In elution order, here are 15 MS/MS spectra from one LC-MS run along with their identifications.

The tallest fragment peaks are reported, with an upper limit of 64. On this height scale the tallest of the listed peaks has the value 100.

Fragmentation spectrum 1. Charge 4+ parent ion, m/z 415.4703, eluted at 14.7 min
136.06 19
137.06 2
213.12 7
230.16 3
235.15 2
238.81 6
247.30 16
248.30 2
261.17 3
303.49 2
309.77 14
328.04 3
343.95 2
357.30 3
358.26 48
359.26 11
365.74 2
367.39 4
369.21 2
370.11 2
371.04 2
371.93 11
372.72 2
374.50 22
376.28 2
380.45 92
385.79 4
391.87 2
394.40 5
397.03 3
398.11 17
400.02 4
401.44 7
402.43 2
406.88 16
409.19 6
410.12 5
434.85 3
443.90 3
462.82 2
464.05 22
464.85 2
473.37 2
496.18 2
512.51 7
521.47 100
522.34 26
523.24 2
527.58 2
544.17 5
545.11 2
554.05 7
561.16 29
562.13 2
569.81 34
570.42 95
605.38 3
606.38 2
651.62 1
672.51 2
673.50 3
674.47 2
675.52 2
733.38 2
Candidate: (tmt)-QYPDSPHPVPHR
Confidence: 0.85
Lower-ranked matches: none of these (0.15)
Peak identities: 521.47 y9++, 380.45 y10+++, 358.26 b1, 569.81 y10++, 561.16 y10-H2O++ or y10-NH3++, 464.05 y8++, 136.06 Imm-Y, 309.77 y8+++ or b3++, 371.93 y6++, 359.26 b1 isotope, 409.19 y3, 605.38 y5, 733.38 b4

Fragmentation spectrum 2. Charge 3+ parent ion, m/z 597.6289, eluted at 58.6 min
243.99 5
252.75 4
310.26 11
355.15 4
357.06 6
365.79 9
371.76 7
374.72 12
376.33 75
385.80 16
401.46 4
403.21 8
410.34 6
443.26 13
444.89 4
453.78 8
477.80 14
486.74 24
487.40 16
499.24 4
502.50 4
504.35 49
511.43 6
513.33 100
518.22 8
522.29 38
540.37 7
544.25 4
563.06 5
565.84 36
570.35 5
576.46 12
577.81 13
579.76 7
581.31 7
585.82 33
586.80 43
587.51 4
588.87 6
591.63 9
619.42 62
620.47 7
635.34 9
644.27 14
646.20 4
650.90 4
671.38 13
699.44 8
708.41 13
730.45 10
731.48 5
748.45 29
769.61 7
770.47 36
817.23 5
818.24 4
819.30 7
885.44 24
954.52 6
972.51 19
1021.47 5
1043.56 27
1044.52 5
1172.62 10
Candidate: (tmt)-YM(ox)MVDSAEDQK(tmt)
Confidence: 0.90
Lower-ranked matches: (tmt)-YMM(ox)VDSAEDQK(tmt) (0.10)
Peak identities (top candidate): 513.33 b7-H2O++, 376.33 y1, 619.42 y3, 504.35 y2, 586.80 b8++, 522.29 b7++ or b2-H2O, 770.47 b4, 748.45 y4, 1043.56 b7, 486.74 b6++, 885.44 b5, 972.51 b6, 385.80 b4++, 644.27 b9++, 477.80 b6-H2O++, 708.41 b10++, 577.81 b8-H2O++, 671.38 b3, 443.26 b5++, 374.72 y4++, 310.26 y3++, 1172.62 b8, 730.45 y4-H2O, 635.34 b9-H2O++, 591.63 precursor-H2O+++, 699.44 b10-H2O++, 453.78 y6++, 620.47 y3 isotope, 540.37 b2, 511.43 y7++, 954.52 b6-H2O, 410.34 y5++, 1044.52 b7 isotope, 1021.47 y7, 444.89 y6-H2O++, 252.75 y2++

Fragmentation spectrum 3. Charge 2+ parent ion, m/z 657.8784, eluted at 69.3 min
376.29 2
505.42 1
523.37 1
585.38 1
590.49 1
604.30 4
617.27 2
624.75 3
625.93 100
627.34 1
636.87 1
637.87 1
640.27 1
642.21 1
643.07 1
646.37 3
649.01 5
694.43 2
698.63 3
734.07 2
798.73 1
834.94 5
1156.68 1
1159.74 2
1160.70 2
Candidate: (tmt)-M(ox)NSLTFK(tmt)
Confidence: 0.90
Peak identities: 649.01 precursor-H2O++, 376.29 y1, 523.37 y2

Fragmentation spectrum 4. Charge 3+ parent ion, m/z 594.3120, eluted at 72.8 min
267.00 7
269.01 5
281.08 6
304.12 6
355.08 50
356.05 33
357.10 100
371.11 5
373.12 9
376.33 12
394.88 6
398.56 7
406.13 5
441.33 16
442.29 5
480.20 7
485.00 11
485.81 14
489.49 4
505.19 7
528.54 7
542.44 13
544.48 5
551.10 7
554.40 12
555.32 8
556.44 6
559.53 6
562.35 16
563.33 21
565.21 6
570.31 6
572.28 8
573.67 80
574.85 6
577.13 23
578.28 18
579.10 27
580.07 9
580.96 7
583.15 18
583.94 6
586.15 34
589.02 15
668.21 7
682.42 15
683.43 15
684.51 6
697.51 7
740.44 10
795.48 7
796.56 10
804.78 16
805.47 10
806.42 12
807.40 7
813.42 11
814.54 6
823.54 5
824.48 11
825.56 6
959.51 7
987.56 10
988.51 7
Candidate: (tmt)-AFNSSSYLQLHER
Confidence: 0.90
Peak identities: 441.33 y3, 562.35 b3, 682.42 y5, 554.40 y4, 485.00 b7-H2O++, 805.47 b6-H2O, 398.56 y6++, 795.48 y6, 304.12 y2, 442.29 y3 isotope, 823.54 b6

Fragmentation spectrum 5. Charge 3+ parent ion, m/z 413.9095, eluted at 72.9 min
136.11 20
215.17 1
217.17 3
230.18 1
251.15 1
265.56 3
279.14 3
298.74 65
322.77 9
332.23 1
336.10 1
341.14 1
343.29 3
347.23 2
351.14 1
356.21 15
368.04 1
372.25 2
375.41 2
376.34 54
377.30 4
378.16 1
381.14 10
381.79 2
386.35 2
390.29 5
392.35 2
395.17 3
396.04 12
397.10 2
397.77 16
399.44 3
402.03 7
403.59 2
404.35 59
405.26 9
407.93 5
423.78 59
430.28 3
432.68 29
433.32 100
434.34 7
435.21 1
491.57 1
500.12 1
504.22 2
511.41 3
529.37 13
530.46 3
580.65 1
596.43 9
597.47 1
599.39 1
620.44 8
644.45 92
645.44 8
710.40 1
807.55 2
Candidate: (tmt)-M(ox)GYIPGK(tmt)
Confidence: 0.99
Peak identities: 433.32 y2, 423.78 b6-H2O++, 376.34 y1, 432.68 y6++ or b6++, 136.11 Imm-Y, 217.17 y2++, 807.55 b5

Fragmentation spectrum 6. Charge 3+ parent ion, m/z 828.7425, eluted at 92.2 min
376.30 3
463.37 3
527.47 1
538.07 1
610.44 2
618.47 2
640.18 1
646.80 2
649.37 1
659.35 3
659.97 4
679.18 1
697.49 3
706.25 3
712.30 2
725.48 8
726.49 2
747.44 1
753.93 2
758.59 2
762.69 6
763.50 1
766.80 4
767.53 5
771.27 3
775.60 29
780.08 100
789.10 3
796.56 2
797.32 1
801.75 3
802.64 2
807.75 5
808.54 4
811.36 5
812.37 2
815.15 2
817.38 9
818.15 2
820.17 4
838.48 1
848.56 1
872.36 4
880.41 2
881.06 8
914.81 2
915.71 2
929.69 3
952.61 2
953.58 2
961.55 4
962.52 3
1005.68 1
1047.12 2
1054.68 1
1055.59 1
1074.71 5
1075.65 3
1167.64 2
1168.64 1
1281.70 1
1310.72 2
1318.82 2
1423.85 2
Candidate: (tmt)-NAADC(cam)SILNENTNLDM(ox)SK(tmt)
Confidence: 0.90
Peak identities: 725.48 y4, 762.69 y11++, 1074.71 b8, 961.55 b7, 659.35 b10++, 376.30 y1, 1075.65 b8 isotope, 463.37 y2, 962.52 b7 isotope, 952.61 y6, 1167.64 y8, 880.41 b14++, 726.49 y4 isotope, 1168.64 y8 isotope

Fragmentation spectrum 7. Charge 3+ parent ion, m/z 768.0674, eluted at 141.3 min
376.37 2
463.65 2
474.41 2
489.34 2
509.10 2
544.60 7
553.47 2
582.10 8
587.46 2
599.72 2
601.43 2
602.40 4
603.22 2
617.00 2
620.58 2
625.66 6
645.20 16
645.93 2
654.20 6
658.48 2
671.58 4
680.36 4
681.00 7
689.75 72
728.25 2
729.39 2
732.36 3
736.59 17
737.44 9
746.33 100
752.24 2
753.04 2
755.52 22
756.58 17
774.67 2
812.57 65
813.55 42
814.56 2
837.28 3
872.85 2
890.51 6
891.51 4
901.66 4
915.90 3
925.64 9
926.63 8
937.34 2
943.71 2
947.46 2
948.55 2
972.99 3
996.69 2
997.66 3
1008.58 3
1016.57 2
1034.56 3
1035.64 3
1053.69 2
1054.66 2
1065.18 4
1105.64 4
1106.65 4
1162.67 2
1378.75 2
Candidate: (tmt)-VC(cam)LC(cam)QGSAGSGAIGPVEAAIR
Confidence: 0.99
Peak identities: 746.33 b13++, 689.75 b12++, 812.57 y8, 813.55 y8 isotope, 755.52 y7, 645.20 b11-H2O++, 925.64 y9, 582.10 b9++, 890.51 b5, 1105.64 b8, 602.40 b3, 680.36 b12-H2O++, 891.51 b5 isotope, 1034.56 b7, 996.69 y10, 947.46 b6, 774.67 b14++, 1053.69 y11, 489.34 b2, 1162.67 b9, 603.22 b3 isotope

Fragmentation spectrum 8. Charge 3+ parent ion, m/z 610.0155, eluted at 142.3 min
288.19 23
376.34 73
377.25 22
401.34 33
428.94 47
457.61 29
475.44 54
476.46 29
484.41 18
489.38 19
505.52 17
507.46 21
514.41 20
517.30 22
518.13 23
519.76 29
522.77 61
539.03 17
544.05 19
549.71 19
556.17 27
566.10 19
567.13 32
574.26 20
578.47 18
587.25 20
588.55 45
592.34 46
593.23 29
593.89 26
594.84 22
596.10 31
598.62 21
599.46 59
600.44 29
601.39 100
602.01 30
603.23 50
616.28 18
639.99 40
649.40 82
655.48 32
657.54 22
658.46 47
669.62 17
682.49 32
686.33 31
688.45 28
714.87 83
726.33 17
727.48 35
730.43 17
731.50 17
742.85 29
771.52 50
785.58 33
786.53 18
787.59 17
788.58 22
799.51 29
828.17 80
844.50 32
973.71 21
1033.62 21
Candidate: (tmt)-ELQGQAGQC(cam)ILLLR
Confidence: 0.90
Peak identities: 601.39 b9++, 714.87 b11++, 522.77 y9++, 592.34 b9-H2O++, 785.58 b5, 401.34 y3, 288.19 y2, 514.41 y4, 786.53 b5 isotope

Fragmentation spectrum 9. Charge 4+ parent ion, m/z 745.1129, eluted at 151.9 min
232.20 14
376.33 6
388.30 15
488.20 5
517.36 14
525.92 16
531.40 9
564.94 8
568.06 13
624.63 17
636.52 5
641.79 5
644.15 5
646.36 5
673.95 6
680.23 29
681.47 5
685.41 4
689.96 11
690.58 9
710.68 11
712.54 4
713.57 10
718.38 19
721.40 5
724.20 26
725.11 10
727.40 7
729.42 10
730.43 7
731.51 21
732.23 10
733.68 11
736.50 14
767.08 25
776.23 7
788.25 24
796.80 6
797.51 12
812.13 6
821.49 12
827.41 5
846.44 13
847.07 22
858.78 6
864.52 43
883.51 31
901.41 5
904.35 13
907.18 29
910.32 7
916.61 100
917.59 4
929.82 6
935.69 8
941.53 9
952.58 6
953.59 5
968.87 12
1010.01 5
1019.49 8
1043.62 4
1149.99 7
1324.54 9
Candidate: (tmt)-HAHLTDTEIMTLVDETNM(ox)YEGVGR
Confidence: 0.99
Peak identities: 864.52 b20+++, 883.51 b21+++, 767.08 b18+++, 788.25 b12-H2O++, 624.63 b9++, 388.30 y4, 232.20 y2, 517.36 y5, 846.44 b13++, 568.06 b8++, 968.87 b15++, 821.49 b19+++, 689.96 b10++, 1324.54 b21++, 941.53 y8, 1019.49 b16++, 827.41 y7, 1010.01 b16-H2O++

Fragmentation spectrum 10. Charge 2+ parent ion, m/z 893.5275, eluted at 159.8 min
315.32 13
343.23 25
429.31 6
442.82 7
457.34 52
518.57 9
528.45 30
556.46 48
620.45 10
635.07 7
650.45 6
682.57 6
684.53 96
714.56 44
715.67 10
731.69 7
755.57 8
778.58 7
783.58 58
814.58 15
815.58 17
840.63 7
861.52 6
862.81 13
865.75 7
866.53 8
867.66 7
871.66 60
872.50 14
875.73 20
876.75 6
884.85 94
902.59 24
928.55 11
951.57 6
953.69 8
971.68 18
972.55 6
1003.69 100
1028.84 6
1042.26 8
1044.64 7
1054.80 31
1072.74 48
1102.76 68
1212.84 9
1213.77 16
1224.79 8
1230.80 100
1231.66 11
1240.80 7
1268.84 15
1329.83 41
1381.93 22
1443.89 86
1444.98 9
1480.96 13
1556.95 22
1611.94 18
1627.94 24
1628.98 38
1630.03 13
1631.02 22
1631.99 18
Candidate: (tmt)-LNVQVTSTPVIVMR
Confidence: 0.99
Peak identities: 1003.69 y9, 1230.80 y11, 684.53 b4, 884.85 precursor-H2O++, 1443.89 y13, 1102.76 y10, 783.58 b5, 457.34 b2, 1072.74 b8, 556.46 b3, 714.56 y6, 1329.83 y12, 1054.80 b8-H2O, 528.45 a3, 343.23 b1, 902.59 y8, 1381.93 b11, 1611.94 b13, 971.68 b7, 815.58 y7, 1213.77 y11-NH3, 1268.84 b10, 1480.96 b12, 315.32 a1, 1231.66 y11 isotope, 715.67 y6 isotope, 1212.84 y11-H2O, 518.57 y4, 1444.98 y13 isotope, 755.57 a5, 866.53 b6-H2O, 953.69 b7-H2O, 442.82 y8-H2O++, 1044.64 a8, 1240.80 a10, 429.31 a2, 972.55 b7 isotope

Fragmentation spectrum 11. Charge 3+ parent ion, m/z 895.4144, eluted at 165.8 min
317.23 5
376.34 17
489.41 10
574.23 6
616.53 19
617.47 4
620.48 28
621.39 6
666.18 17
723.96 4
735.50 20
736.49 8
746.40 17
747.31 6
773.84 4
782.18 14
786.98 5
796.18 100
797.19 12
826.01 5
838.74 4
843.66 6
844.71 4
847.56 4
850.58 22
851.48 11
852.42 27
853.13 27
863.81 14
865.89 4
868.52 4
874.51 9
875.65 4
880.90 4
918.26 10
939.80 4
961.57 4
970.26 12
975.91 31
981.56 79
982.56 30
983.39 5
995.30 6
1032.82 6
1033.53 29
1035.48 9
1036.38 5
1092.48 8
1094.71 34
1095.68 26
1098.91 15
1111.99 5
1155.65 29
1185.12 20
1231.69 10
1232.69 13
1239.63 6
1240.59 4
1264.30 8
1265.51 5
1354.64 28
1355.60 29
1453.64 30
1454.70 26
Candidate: (tmt)-SPC(cam)GDC(cam)EGFDVHIMDDMIK(tmt)
Confidence: 0.99
Peak identities: 796.18 b12++, 981.56 y6, 1094.71 y7, 1453.64 b11, 982.56 y6 isotope, 1355.60 b10 isotope, 1354.64 b10, 620.48 y3, 852.42 b13++, 1454.70 b11 isotope, 1095.68 y7 isotope, 850.58 y5, 735.50 y4, 616.53 y8++, 666.18 y9++, 746.40 b5, 376.34 y1, 1098.91 b17++, 970.26 y14++, 851.48 y5 isotope, 1231.69 y8, 489.41 y2, 918.26 b14++, 1035.48 b7, 736.49 y4 isotope, 1092.48 b8, 574.23 b3, 747.31 b5 isotope, 621.39 y3 isotope, 1239.63 b9, 317.23 b1, 786.98 b12-H2O++, 1036.38 b7 isotope, 1240.59 b9 isotope

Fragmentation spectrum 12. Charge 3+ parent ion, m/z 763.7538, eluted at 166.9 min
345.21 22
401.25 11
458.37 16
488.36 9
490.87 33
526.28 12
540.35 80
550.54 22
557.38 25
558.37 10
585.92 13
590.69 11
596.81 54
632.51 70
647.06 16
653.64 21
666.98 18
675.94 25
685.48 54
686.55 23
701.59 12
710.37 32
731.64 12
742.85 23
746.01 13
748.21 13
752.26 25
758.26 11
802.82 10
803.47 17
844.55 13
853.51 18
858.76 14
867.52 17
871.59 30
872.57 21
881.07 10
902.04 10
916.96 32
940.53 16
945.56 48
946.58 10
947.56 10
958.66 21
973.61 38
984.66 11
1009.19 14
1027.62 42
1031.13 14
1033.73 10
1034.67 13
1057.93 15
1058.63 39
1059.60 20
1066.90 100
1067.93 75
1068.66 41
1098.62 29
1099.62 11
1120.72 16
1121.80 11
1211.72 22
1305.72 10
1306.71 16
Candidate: (tmt)-DIVQWLNASSGMK(tmt)PER
Confidence: 0.99
Peak identities: 685.48 b4, 596.81 y9++, 710.37 y11++, 916.96 y14++, 871.59 b5, 1098.62 b7, 557.38 b3, 686.55 b4 isotope, 345.21 b1, 872.57 b5 isotope, 653.64 y10++, 853.51 b5-H2O, 458.37 b2, 1120.72 y8, 1099.62 b7 isotope, 984.66 b6 or b14-H2O++, 1121.80 y8 isotope, 401.25 y3, 946.58 y6, 1305.72 y10, 1033.73 y7, 802.82 y12++, 558.37 b3 isotope

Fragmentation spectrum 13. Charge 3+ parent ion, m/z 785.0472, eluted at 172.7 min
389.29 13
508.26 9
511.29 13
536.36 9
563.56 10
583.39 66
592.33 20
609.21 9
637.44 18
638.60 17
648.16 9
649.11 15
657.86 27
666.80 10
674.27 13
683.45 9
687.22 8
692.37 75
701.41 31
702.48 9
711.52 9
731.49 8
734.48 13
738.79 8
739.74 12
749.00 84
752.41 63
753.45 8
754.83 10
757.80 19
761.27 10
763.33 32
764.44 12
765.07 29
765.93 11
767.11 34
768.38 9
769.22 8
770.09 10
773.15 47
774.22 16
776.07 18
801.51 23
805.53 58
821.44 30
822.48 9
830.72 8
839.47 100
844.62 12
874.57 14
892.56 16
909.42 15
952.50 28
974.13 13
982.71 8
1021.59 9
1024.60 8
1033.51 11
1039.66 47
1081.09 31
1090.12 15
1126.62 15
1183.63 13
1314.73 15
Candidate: (tmt)-YDPSISFSGMSLSDTM(ox)TLR
Confidence: 0.99
Peak identities: 839.47 y7, 749.00 b12-H2O++, 692.37 b4 or b11-H2O++, 583.39 b9-H2O++, 752.41 y6, 805.53 b5, 1039.66 b7 or y9, 1081.09 b18-H2O++, 701.41 b11++, 821.44 y7-H2O, 952.50 y8, 657.86 y12++ or b10++, 801.51 b13++, 592.33 b9++, 637.44 y5, 892.56 b6, 909.42 b15++, 1314.73 y12 or b10, 1090.12 b18++, 649.11 b10-H2O++ or y12-H2O++, 1126.62 b8, 874.57 b6-H2O, 974.13 b16-H2O++, 1183.63 b9, 734.48 y6-H2O, 389.29 y3, 1033.51 b17++, 536.36 y4, 508.26 b2, 1021.59 b7-H2O or y9-H2O, 731.49 y13++, 1024.60 b17-H2O++, 753.45 y6 isotope

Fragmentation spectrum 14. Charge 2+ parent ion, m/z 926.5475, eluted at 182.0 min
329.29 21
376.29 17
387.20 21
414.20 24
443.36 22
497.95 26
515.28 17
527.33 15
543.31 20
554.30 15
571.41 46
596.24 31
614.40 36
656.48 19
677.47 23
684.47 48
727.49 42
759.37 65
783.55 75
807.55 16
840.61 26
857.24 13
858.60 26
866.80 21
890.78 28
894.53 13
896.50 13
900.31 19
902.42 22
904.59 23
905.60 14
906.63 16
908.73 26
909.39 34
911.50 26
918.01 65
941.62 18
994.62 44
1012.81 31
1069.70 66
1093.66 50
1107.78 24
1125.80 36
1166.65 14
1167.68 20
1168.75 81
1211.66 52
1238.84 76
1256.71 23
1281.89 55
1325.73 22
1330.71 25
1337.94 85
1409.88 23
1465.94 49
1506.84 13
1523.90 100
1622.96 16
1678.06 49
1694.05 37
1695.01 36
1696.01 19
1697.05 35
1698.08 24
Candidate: (tmt)-VNQLVQTLIVQPDR
Confidence: 0.99
Peak identities: 1523.90 y13, 1337.94 b10, 1168.75 y10, 1238.84 b9, 783.55 b5, 1069.70 y9, 918.01 precursor-H2O++, 1281.89 y11, 1465.94 b11, 1678.06 b13, 684.47 b4, 571.41 b3, 994.62 b7-H2O, 727.49 y6, 1125.80 b8, 614.40 y5, 1012.81 b7, 840.61 y7, 911.50 b6, 1107.78 b8-H2O, 1409.88 y12, 443.36 b2, 387.20 y3, 329.29 b1, 543.31 a3, 656.48 a4, 941.62 y8, 515.28 y4, 554.30 b3-NH3, 894.53 b6-NH3, 1506.84 y13-NH3

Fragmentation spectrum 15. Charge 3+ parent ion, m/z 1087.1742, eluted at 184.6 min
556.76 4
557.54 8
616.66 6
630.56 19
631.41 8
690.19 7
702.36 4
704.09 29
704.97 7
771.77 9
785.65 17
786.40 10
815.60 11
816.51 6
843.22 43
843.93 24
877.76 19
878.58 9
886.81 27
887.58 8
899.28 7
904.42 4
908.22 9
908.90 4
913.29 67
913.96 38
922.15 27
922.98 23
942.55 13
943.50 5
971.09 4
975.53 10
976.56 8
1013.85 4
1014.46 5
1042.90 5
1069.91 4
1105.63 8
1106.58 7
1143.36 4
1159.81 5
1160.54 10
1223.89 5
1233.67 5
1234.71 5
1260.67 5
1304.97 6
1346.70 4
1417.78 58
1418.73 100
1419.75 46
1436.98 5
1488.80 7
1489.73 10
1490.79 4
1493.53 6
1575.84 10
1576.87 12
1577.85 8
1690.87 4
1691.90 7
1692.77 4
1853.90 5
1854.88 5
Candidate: (tmt)-DQATGIC(cam)HFFYDSAPSGAYGTMTYLTR
Confidence: 0.99
Peak identities: 913.29 b14-H2O++, 1417.78 y13, 843.22 b12++, 704.09 b10++, 886.81 b13++, 922.15 b14++, 630.56 b9++, 877.76 b13-H2O++, 785.65 b11++, 942.55 y8, 1576.87 y15 isotope, 815.60 b6, 1575.84 y15, 975.53 b7, 976.56 b7 isotope, 1105.63 y9, 1488.80 y14, 816.51 b6 isotope, 1854.88 y17 isotope, 1853.90 y17, 1233.67 y11, 1234.71 y11 isotope, 943.50 y8 isotope, 556.76 b8++, 1143.36 y20++, 702.36 b5, 1690.87 y16

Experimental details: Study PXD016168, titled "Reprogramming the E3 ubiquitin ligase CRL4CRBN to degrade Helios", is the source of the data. The sample was prepared from Homo sapiens. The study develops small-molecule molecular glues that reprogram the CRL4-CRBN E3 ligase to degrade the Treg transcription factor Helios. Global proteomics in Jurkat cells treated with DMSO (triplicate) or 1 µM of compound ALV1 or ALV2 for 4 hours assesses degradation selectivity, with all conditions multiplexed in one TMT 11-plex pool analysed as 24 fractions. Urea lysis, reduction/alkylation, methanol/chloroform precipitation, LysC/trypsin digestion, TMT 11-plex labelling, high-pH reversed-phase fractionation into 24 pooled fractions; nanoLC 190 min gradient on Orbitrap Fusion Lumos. Experimental condition: run type: fraction series; strain: Jurkat; material: cells; health: T-cell acute lymphoblastic leukemia cell line; time: 4 hours; tmt channels: vehicle (DMSO) x3, ALV1 1 µM, ALV2 1 µM; fraction: 19. Protein digestion was performed with trypsin. Instrument: Orbitrap Fusion Lumos (fragmentation by CID). Fragments were measured at unit resolution, so match them within 0.5 m/z.